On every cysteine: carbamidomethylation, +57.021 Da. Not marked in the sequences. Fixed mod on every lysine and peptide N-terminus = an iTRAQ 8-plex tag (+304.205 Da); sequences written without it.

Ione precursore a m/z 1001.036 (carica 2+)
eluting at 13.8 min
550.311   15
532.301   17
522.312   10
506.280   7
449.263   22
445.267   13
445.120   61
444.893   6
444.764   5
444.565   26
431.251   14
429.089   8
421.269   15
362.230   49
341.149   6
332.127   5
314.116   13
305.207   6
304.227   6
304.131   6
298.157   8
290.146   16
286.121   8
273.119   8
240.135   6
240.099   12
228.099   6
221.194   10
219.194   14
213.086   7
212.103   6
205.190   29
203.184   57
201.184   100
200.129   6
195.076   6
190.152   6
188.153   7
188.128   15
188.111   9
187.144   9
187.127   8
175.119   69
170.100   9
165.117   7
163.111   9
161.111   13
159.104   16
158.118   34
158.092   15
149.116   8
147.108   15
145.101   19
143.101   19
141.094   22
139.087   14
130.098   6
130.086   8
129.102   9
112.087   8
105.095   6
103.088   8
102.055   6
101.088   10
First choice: GSTIETEQKEDR
Assignment confidence: 90%
Alternatives: n/a
Matched intensity: 27%; Bond coverage: 5 of 11; Precursor neutral mass: 2000.057 Da
Peak assignments: 102.055 = immonium E | 112.087 = immonium R-NH3 | 158.092 = y1-NH3 | 175.119 = y1 | 273.119 = y2-NH3 | 290.146 = y2 | 305.207 = intact tag | 362.230 = b1 | 421.269 = a2 | 431.251 = b2-H2O | 449.263 = b2 | 522.312 = a3 | 532.301 = b3-H2O | 550.311 = b3

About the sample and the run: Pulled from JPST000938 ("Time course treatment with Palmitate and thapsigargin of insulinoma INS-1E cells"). Species sampled: Rattus rattus. Sample details: material: INS-1E insulinoma cells; strain: INS-1E. Enzyme used for proteolysis: trypsin. Instrument = LTQ Orbitrap Velos; fragmentation = HCD.